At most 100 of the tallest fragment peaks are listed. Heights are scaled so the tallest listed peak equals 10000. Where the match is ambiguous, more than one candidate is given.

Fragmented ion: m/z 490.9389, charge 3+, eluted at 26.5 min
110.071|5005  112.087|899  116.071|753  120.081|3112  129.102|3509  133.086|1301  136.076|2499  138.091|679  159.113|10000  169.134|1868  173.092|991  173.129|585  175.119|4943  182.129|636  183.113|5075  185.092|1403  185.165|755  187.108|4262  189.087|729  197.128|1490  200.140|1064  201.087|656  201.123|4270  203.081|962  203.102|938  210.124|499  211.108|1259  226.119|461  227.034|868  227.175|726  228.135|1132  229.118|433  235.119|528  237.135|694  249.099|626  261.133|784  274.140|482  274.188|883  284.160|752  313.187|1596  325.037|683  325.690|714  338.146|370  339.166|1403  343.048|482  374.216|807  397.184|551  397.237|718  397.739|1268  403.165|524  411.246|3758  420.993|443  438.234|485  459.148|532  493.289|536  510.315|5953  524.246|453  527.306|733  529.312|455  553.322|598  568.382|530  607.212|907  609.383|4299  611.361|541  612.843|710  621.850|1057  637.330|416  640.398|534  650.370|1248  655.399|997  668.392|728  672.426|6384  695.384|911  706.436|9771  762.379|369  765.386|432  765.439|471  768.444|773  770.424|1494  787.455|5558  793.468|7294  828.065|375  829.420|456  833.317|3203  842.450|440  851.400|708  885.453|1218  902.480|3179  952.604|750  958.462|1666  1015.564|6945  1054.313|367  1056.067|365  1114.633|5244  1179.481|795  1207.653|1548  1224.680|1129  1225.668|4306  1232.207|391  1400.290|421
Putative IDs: {"EVQVLDDKNVRR": "very high"}
Mods: none | Calculated monoisotopic mass: 1469.7950 Da | Intensity explained: 31% | Cleavages seen: 7 of 11 | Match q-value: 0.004 | Protein match: Cilia- and flagella-associated protein 20 (CFAP20, Q9Y6A4) | Organism: Homo sapiens | Precursor neutral mass: 1469.795 Da | Order not shown by the fragments: E1-V2, K8-R11
Explained peaks:
m/z 112.087: Imm-R-NH3
m/z 175.119: y1
m/z 201.123: a2
m/z 211.108: b2-H2O
m/z 229.118: b2
m/z 339.166: b3-H2O
m/z 438.234: b4-H2O
m/z 527.306: y4-NH3
m/z 612.843: y10-H2O(2+)
m/z 621.850: y10(2+)
m/z 655.399: y5-NH3
m/z 672.426: y5
m/z 770.424: y6-NH3
m/z 787.455: y6
m/z 885.453: y7-NH3
m/z 902.480: y7
m/z 1015.564: y8
m/z 1114.633: y9
m/z 1224.680: y10-H2O
m/z 1225.668: y10-NH3
Likely also present: SVSPVVHVR (2+, m/z 490.29): b2 187.108, b3 274.140, y2 274.188, y3 411.246, y4 510.315, y5 609.383, y6 706.436, y7 793.468

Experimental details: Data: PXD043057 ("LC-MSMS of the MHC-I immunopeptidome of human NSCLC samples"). The analysed material came from Homo sapiens. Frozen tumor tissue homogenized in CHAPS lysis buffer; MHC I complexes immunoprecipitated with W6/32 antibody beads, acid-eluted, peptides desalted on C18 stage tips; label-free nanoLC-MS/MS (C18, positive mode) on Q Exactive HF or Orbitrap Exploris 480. The sample: material: lung tumor tissue; clinical group: non-small cell lung carcinoma; extract: MHC class I immunoprecipitation (W6/32), eluted peptides. The experiment did not involve protease digestion of the sample.